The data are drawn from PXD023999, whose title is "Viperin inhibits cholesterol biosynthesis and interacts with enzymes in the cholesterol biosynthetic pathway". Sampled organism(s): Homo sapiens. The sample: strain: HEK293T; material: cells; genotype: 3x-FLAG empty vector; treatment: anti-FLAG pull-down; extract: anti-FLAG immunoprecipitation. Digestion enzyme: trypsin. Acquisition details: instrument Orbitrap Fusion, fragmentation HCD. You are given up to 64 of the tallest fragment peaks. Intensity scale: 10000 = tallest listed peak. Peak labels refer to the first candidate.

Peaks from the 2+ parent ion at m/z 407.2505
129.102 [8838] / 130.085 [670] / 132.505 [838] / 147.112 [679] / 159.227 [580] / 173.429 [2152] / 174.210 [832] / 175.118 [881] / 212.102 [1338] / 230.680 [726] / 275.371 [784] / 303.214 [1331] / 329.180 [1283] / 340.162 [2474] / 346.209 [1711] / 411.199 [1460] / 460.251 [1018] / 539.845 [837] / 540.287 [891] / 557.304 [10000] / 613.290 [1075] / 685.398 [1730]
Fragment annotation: y1-H2O 129.102, y1-NH3 130.085, y1 147.112, int PN 212.102, y3-NH3 329.180, int PNQ 340.162, y3 346.209, int PNQA 411.199, y4 460.251, y5 557.304, y6 685.398
First choice: KKPNQAK, near certain, 99%
PTMs: none
Chemical formula: C35H64N12O10
Precursor mass error: -0.5 ppm
Intensity explained: 74%
Backbone bonds with an ion: 5 of 6
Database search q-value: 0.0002
Precursor neutral mass: 812.486 Da